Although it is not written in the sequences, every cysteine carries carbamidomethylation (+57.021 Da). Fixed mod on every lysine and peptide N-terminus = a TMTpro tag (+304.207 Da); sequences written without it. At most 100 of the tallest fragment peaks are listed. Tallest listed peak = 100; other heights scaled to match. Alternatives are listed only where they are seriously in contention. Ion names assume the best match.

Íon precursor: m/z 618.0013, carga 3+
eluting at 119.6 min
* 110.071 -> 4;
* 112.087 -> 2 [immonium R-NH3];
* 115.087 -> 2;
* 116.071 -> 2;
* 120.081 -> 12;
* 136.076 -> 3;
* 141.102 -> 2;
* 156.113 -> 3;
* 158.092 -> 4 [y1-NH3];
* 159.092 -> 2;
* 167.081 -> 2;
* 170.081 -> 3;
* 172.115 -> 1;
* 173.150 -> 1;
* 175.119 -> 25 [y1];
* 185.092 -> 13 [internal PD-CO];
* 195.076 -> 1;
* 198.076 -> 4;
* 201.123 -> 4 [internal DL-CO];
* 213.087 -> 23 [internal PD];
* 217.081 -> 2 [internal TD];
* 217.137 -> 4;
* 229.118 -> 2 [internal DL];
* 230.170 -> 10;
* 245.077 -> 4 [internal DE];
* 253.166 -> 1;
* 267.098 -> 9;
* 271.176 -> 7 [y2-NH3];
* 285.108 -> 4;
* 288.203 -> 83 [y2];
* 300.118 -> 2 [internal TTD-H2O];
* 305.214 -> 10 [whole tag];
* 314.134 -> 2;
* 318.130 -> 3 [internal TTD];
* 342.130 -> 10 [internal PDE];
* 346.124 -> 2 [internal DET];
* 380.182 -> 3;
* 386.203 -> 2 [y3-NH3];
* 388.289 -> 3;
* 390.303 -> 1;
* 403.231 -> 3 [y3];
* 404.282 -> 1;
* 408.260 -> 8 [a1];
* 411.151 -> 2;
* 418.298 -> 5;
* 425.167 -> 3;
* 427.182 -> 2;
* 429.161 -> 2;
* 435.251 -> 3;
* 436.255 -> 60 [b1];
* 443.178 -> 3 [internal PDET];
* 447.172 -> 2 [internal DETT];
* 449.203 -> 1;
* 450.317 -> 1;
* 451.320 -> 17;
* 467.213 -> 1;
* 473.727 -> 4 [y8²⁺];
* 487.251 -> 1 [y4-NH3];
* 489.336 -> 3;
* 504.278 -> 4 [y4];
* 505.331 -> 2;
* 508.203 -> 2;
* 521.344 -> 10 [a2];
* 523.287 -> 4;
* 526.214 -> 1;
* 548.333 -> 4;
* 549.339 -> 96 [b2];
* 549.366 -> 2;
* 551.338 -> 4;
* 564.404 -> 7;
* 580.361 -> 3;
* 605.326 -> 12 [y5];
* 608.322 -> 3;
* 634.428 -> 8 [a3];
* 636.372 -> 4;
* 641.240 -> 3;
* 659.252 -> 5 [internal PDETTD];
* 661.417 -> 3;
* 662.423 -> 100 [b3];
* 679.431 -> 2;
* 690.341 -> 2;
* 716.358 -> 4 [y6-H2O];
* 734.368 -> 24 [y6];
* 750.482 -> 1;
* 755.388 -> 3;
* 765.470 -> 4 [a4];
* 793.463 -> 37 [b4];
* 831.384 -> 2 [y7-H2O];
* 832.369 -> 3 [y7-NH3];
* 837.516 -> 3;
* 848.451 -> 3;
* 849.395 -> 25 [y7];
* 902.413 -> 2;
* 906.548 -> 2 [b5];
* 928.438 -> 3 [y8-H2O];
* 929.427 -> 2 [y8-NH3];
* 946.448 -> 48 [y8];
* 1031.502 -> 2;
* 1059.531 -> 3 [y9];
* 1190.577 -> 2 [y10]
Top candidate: MIIMLPDETTDLR (almost certain)
Mods: only the fixed ones; Elemental formula: C74[13C]7H139N17[15N]2O25S2; Calculated monoisotopic mass: 1850.9806 Da; Observed mass: 1850.982 Da; Termini: one end was not made by the enzyme; Residues the ladder does not order: none

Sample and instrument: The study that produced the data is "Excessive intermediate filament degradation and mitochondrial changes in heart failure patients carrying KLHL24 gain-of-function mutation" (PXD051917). organism=Homo sapiens. Proteins were cut into peptides with trypsin. Spectra from Orbitrap Exploris 480, fragmentation method HCD.